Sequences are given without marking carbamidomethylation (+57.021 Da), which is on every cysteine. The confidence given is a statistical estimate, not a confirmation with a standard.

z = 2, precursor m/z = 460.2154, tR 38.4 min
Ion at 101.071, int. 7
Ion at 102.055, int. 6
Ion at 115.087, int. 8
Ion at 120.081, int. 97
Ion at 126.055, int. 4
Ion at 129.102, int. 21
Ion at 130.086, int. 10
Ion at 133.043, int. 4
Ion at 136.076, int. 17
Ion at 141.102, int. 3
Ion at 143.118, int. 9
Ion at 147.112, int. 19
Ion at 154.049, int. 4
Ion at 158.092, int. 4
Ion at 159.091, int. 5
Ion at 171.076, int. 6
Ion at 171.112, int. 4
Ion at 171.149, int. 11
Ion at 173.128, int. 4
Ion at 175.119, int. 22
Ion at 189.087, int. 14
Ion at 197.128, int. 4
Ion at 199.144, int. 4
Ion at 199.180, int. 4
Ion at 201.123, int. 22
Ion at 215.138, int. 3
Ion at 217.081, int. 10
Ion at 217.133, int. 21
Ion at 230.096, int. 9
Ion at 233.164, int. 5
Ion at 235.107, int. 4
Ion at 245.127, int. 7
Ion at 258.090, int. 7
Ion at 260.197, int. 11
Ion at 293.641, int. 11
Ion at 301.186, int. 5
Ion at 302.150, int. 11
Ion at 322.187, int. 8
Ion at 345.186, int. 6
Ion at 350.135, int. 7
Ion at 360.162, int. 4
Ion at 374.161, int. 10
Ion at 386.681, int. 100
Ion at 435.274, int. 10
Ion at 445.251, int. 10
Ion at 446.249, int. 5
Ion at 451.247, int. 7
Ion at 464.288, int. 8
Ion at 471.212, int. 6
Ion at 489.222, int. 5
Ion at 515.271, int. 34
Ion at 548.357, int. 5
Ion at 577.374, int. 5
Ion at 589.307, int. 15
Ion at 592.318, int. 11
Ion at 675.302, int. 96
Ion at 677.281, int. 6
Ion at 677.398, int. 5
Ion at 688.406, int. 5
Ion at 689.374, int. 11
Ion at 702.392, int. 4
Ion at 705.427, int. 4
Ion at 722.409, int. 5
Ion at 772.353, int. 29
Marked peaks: {"immonium F": 120.081, "immonium C(cam)": 133.043, "immonium W": 159.091, "a2": 217.133, "internal PC-CO": 230.096, "b2": 245.127, "internal PC": 258.090, "y2": 302.150, "internal CGR": 374.161, "y6(2+)": 386.681, "internal PCGR": 471.212, "y4": 515.271, "y5": 675.302, "y6": 772.353}
Assignment: FPCGRPW
Est. probability: 90%
Chemical formula: C43H58N12O9S
Monoisotopic mass: 918.4170 Da
Intensity explained: 52%
Bond coverage: 4 of 6
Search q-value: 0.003
Taxon: Homo sapiens
Observed mass: 918.416 Da
Termini: one end was not made by the enzyme
Residues whose order the peaks leave open: G4-R5, P6-W7

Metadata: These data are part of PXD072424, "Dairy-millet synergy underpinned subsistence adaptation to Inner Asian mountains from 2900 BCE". Sample: Homo sapiens. Palaeoproteomic analysis of archaeological human dental calculus from a long-used mountain cemetery, spanning about 3000 BCE to 1400 CE. It traces dairy consumption, including the milk species, over time alongside isotope evidence for millet consumption. Each run is calculus from one individual, with one individual injected twice. Recorded for this sample: material: dental calculus; extract: EDTA demineralization, FASP tryptic digest. Protease for the digest: trypsin. Spectra from Q Exactive HF.